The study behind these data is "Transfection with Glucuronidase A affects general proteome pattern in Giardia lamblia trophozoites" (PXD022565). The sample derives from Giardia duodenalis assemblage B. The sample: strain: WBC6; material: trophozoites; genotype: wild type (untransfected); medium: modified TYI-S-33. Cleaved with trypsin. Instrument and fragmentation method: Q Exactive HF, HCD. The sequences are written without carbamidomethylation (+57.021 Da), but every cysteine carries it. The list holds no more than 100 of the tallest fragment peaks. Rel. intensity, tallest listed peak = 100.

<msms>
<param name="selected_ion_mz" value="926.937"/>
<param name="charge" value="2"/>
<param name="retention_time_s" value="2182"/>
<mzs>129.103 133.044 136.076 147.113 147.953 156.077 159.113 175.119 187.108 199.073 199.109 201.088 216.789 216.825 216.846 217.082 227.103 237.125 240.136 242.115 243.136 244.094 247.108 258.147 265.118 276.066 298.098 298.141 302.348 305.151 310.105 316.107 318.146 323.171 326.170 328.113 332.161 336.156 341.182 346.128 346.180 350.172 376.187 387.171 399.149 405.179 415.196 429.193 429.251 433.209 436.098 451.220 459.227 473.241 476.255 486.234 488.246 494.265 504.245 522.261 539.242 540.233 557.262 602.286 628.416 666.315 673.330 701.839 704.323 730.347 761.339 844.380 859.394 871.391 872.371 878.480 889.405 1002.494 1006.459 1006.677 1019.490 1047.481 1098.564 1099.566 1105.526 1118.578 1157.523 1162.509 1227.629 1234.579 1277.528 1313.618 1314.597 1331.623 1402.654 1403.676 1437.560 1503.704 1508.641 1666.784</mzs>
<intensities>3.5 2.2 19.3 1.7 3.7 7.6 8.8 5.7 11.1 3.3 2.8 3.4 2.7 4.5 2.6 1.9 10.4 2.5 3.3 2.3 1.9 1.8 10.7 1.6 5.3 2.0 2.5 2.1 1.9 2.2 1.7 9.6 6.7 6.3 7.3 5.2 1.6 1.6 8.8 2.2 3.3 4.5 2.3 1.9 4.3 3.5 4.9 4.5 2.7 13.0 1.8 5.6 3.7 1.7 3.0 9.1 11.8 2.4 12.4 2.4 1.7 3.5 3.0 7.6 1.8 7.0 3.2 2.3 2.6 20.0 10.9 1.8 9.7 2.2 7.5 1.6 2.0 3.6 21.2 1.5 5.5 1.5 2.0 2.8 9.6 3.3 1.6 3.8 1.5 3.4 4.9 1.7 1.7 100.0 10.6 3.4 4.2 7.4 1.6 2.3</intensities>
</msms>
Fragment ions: 175.12 y(1) | 488.25 y(4) | 602.29 y(5) | 673.33 y(6) | 730.35 y(7) | 859.39 y(8) | 1006.46 y(9) | 1105.53 y(10) | 1234.58 y(11) | 1331.62 y(12) | 666.32 y(12)^2 | 1402.65 y(13) | 701.84 y(13)^2 | 1503.70 y(14) | 1666.78 y(15) | 187.11 b(2) | 350.17 b(3) | 451.22 b(4) | 522.26 b(5) | 1313.62 y(12)-H2O | 1314.60 y(12)-NH3 | 332.16 b(3)-H2O | 433.21 b(4)-H2O | 504.25 b(5)-H2O | 159.11 a(2) | 494.27 a(5) | 199.07 internal SE-H2O | 199.11 internal PE-CO | 217.08 internal SE | 227.10 internal PE | 237.13 internal YT-CO | 247.11 internal YT-H2O | 265.12 internal YT | 298.14 internal APE | 318.15 internal YTA-H2O | 326.17 internal PEV | 336.16 internal YTA | 376.19 internal EVF | 405.18 internal FEGA | 473.24 internal PEVF | 136.08 immonium Y
Top candidate: SVYTAPEVFEGANPSER
Posterior probability: 99%
Modifications: none
Elemental formula: C81H121N21O29
Calculated monoisotopic mass: 1851.8639 Da
Explained intensity: 64%
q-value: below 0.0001